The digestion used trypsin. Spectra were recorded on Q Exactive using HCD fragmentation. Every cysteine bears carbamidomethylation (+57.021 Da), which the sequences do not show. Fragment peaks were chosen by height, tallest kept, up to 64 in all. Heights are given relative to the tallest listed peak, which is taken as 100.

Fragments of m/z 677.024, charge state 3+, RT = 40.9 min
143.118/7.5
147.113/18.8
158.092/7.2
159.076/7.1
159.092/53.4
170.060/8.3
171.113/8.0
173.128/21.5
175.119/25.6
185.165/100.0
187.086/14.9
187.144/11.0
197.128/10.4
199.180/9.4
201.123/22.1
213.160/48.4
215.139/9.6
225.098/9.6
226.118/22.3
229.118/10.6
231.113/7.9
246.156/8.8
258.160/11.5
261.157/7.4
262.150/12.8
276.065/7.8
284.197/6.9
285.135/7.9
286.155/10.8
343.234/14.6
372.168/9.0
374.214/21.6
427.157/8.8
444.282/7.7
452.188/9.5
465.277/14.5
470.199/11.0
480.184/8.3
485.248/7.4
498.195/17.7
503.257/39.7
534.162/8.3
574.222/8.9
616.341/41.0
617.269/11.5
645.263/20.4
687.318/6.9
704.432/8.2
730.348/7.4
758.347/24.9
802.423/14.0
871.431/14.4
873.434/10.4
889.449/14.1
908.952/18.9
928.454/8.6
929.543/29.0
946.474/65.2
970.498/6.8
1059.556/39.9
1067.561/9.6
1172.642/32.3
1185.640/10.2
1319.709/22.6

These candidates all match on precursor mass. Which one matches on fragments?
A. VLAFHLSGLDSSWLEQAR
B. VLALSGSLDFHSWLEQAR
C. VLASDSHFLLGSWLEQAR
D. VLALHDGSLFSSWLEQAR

Pick C, VLASDSHFLLGSWLEQAR.

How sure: 99%
Peaks accounted for:
175.12 → y1 +R
246.16 → y2 +A
374.21 → y3 +Q
503.26 → y4 +E
616.34 → y5 +L
802.42 → y6 +W
889.45 → y7 +S
946.47 → y8 +G
1059.56 → y9 +L
1172.64 → y10 +L
1319.71 → y11 +F
873.43 → y15++
908.95 → y16++ +A
213.16 → b2 +VL
284.20 → b3 +A
970.50 → b9
158.09 → y1-NH3
485.25 → y4-H2O
185.17 → a2
143.12 → internal LG-CO
159.08 → internal AS
171.11 → internal LG
225.10 → internal SH
285.14 → internal HF
372.17 → internal SHF
427.16 → internal SDSH
159.09 → immonium W